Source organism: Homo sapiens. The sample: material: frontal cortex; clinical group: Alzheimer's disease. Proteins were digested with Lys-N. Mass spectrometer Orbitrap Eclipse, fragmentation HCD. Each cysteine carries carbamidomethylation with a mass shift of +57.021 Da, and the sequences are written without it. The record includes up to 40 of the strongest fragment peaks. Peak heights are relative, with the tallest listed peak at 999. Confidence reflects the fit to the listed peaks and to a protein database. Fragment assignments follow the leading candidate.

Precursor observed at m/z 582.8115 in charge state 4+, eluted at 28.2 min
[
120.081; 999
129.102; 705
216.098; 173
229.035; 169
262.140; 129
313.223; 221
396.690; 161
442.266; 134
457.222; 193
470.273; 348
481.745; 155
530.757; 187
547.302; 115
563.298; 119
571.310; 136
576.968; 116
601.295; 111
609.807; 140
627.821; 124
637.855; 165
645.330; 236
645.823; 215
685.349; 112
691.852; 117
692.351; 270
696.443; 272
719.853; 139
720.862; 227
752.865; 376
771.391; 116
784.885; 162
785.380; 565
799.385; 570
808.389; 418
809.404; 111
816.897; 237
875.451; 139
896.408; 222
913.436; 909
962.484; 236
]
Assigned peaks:
808.389  y15-NH3++
752.865  y14++
470.273  b5
696.443  b7
816.897  y15++
962.484  y9
645.330  y12++
216.098  int. SGA
481.745  y9++
609.807  y11++
875.451  y8
262.140  y2
547.302  b11-NH3++
601.295  y11-NH3++
Possible peptides:
* KAAAQLLQSQAQQSGAQQTKKD - probable, 90%
Modified residues: none
Formula: C96H166N32O35
Calculated monoisotopic mass: 2327.2193 Da
Precursor mass error: -1.0 ppm
Share of listed intensity explained: 30%
Cleavages seen: 8 of 21
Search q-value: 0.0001
Probably co-isolated: KAIEENNNFS, charge 2, m/z 583.28; its peaks: b3 313.223, b4 442.266, b5 571.310, b6 685.349, b8 913.436